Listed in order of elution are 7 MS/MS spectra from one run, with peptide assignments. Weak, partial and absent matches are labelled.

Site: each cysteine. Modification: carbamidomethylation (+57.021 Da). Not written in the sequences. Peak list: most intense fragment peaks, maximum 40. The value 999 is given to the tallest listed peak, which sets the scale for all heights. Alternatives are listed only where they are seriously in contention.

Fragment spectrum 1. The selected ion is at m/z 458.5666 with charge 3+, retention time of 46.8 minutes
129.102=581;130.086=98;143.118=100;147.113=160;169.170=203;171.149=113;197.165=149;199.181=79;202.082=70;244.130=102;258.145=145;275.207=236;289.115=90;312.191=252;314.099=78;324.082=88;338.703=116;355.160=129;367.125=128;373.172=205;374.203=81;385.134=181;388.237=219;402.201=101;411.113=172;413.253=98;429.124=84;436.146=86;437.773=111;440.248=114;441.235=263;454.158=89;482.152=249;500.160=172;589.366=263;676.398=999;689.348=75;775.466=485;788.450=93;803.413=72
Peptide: DQ(-17.03)DSAVVSSNIKK
Conf.: medium, 70%
Other candidates: none of these (very low, 30%)
Explained peaks:
129.102=581 = y1-H2O;130.086=98 = y1-NH3;143.118=100 = unknown;147.113=160 = y1;169.170=203 = unknown;171.149=113 = unknown;197.165=149 = unknown;199.181=79 = unknown;202.082=70 = int. SN;244.130=102 = unknown;258.145=145 = int. SAV;275.207=236 = y2;289.115=90 = int. SSN;312.191=252 = unknown;314.099=78 = a3;324.082=88 = b3-H2O;338.703=116 = y6++;355.160=129 = unknown;367.125=128 = unknown;373.172=205 = int. DSAV;374.203=81 = unknown;385.134=181 = int. Q(-17.03)DSA;388.237=219 = y7++;402.201=101 = int. SSNI;411.113=172 = b4-H2O;413.253=98 = unknown;429.124=84 = b4;436.146=86 = unknown;437.773=111 = y8++;440.248=114 = unknown;441.235=263 = unknown;454.158=89 = unknown;482.152=249 = b5-H2O;500.160=172 = b5;589.366=263 = y5;676.398=999 = y6;689.348=75 = unknown;775.466=485 = y7;788.450=93 = unknown;803.413=72 = unknown

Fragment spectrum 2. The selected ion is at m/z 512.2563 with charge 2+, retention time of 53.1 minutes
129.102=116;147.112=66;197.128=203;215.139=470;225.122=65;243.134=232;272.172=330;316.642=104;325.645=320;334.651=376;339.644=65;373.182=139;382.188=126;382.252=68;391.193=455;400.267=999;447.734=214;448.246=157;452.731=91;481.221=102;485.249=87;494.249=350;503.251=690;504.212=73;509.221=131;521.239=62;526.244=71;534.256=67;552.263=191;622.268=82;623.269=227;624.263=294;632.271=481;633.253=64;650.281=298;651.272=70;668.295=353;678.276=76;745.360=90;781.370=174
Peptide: ELIEDPRK + an aluminium ion in place of three protons (+23.958 Da) (site open)
Conf.: fairly high, 90%
Protein: Dihydrolipoyllysine-residue succinyltransferase component of 2-oxoglutarate dehydrogenase complex, mitochondrial (KGD2, P19262)
Taxon: Saccharomyces cerevisiae
Explained peaks:
129.102=116 = y1-H2O;147.112=66 = y1;197.128=203 = unknown;215.139=470 = a2;225.122=65 = b2-H2O;243.134=232 = b2;272.172=330 = unknown;316.642=104 = unknown;325.645=320 = y5-H2O++;334.651=376 = y5++;339.644=65 = unknown;373.182=139 = unknown;382.188=126 = y6-H2O++;382.252=68 = unknown;391.193=455 = y6++;400.267=999 = y3;447.734=214 = y7++;448.246=157 = unknown;452.731=91 = unknown;481.221=102 = a4;485.249=87 = unknown;494.249=350 = unknown;503.251=690 = precursor-H2O++;504.212=73 = unknown;509.221=131 = b4;521.239=62 = unknown;526.244=71 = unknown;534.256=67 = unknown;552.263=191 = unknown;622.268=82 = unknown;623.269=227 = unknown;624.263=294 = unknown;632.271=481 = unknown;633.253=64 = unknown;650.281=298 = y5-H2O;651.272=70 = y5-NH3;668.295=353 = y5;678.276=76 = unknown;745.360=90 = unknown;781.370=174 = y6

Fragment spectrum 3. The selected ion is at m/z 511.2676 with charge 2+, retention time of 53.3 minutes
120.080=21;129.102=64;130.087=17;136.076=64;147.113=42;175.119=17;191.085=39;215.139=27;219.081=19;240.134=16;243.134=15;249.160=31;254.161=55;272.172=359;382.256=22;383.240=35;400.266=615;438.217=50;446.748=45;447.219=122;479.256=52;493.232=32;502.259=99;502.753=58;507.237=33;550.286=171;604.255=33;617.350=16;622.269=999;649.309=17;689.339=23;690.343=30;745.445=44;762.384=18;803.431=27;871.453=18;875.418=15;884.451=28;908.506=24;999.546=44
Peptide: ELIEDPRK plus a sodium ion in place of a proton (+21.982 Da), site not determined
Conf.: fairly high, 90%
Protein: Dihydrolipoyllysine-residue succinyltransferase component of 2-oxoglutarate dehydrogenase complex, mitochondrial (KGD2, P19262)
Taxon: Saccharomyces cerevisiae
Explained peaks:
120.080=21 = unknown;129.102=64 = y1-H2O;130.087=17 = y1-NH3;136.076=64 = unknown;147.113=42 = y1;175.119=17 = unknown;191.085=39 = unknown;215.139=27 = a2;219.081=19 = unknown;240.134=16 = unknown;243.134=15 = b2;249.160=31 = unknown;254.161=55 = int. PR;272.172=359 = unknown;382.256=22 = y3-H2O;383.240=35 = y3-NH3;400.266=615 = y3;438.217=50 = b7++;446.748=45 = y7++;447.219=122 = unknown;479.256=52 = unknown;493.232=32 = unknown;502.259=99 = precursor-H2O++;502.753=58 = precursor-NH3++;507.237=33 = b4;550.286=171 = unknown;604.255=33 = b5-H2O;617.350=16 = unknown;622.269=999 = b5;649.309=17 = unknown;689.339=23 = unknown;690.343=30 = unknown;745.445=44 = unknown;762.384=18 = y6-NH3;803.431=27 = unknown;871.453=18 = unknown;875.418=15 = b7;884.451=28 = unknown;908.506=24 = unknown;999.546=44 = unknown

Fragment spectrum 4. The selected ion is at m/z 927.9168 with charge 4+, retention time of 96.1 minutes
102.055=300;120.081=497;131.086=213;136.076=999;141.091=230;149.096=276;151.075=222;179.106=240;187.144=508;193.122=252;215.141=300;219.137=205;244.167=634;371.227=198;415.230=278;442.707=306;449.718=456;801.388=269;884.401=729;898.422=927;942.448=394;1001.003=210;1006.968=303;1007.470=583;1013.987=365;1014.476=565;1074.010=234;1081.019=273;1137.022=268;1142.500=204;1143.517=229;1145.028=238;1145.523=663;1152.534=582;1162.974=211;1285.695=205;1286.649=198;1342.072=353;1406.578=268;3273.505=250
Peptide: none found

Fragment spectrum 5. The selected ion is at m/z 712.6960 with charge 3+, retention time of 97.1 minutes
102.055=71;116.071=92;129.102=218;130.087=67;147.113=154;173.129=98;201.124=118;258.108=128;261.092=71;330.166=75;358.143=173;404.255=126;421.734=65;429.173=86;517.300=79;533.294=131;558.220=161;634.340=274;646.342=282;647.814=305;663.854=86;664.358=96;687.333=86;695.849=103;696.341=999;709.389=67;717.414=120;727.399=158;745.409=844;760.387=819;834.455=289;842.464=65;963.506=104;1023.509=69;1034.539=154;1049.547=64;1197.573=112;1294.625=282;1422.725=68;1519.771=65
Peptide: MSAQKAPKW(+15.99)YPSEDVAALK
Conf.: very low, 35%
Other candidates: none of these (medium, 65%)
Explained peaks:
102.055=71 = imm E;116.071=92 = unknown;129.102=218 = y1-H2O;130.087=67 = y1-NH3;147.113=154 = y1;173.129=98 = unknown;201.124=118 = unknown;258.108=128 = unknown;261.092=71 = unknown;330.166=75 = unknown;358.143=173 = unknown;404.255=126 = unknown;421.734=65 = b8++;429.173=86 = unknown;517.300=79 = unknown;533.294=131 = unknown;558.220=161 = unknown;634.340=274 = unknown;646.342=282 = unknown;647.814=305 = y11++;663.854=86 = unknown;664.358=96 = unknown;687.333=86 = b12-H2O++;695.849=103 = unknown;696.341=999 = b12++;709.389=67 = unknown;717.414=120 = unknown;727.399=158 = y7-H2O;745.409=844 = y7;760.387=819 = y13++;834.455=289 = unknown;842.464=65 = b8;963.506=104 = unknown;1023.509=69 = unknown;1034.539=154 = unknown;1049.547=64 = unknown;1197.573=112 = unknown;1294.625=282 = y11;1422.725=68 = y12;1519.771=65 = y13

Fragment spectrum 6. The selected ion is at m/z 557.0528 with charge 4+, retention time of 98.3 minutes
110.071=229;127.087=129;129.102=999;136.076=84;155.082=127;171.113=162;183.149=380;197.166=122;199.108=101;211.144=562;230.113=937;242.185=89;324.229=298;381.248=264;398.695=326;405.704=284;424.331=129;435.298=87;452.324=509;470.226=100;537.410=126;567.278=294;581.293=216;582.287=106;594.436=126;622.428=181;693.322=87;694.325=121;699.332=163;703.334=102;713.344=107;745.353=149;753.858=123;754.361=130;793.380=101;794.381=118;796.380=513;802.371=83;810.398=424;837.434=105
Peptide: KIPLLGPTLEDHTPPED(+14.02)KPN
Conf.: very low, 15%
Other candidates: KIPLLGPTLEDHTPPE(+14.02)DKPN (very low, 10%); KIPLLGPTLE(+14.02)DHTPPEDKPN (very low, 10%); none of these (medium, 65%)
Explained peaks for the first candidate:
110.071=229 = imm H;127.087=129 = unknown;129.102=999 = unknown;136.076=84 = unknown;155.082=127 = unknown;171.113=162 = unknown;183.149=380 = unknown;197.166=122 = unknown;199.108=101 = unknown;211.144=562 = unknown;230.113=937 = y2;242.185=89 = b2;324.229=298 = int. IPL;381.248=264 = int. PLLG;398.695=326 = unknown;405.704=284 = y7++;424.331=129 = a4;435.298=87 = b4-NH3;452.324=509 = b4;470.226=100 = y4-NH3;537.410=126 = unknown;567.278=294 = unknown;581.293=216 = int. PPED(+14.02)K;582.287=106 = unknown;594.436=126 = a6;622.428=181 = b6;693.322=87 = int. PTLEDH;694.325=121 = y12-H2O++;699.332=163 = unknown;703.334=102 = y12++;713.344=107 = y6;745.353=149 = y13-NH3++;753.858=123 = y13++;754.361=130 = y13++ M+1;793.380=101 = y7-NH3;794.381=118 = unknown;796.380=513 = unknown;802.371=83 = y14++;810.398=424 = y7;837.434=105 = unknown

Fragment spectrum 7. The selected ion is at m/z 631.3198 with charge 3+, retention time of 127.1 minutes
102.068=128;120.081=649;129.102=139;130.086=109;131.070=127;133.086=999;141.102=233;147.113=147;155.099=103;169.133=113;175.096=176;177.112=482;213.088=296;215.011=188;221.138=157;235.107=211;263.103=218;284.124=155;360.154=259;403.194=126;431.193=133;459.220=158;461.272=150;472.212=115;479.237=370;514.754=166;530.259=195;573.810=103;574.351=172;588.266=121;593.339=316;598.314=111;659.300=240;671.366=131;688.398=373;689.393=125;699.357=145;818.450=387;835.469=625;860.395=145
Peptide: none found

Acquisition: The sample material stems from Saccharomyces cerevisiae. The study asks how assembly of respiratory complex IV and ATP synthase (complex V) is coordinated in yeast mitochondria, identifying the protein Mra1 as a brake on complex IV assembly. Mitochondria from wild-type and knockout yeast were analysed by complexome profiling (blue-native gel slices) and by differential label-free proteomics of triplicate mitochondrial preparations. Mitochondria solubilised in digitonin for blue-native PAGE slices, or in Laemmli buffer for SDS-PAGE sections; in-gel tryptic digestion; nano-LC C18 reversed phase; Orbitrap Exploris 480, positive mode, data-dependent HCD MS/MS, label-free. Sample details: material: mitochondria. Digestion of the proteins employed trypsin. Spectra from Orbitrap Exploris 480.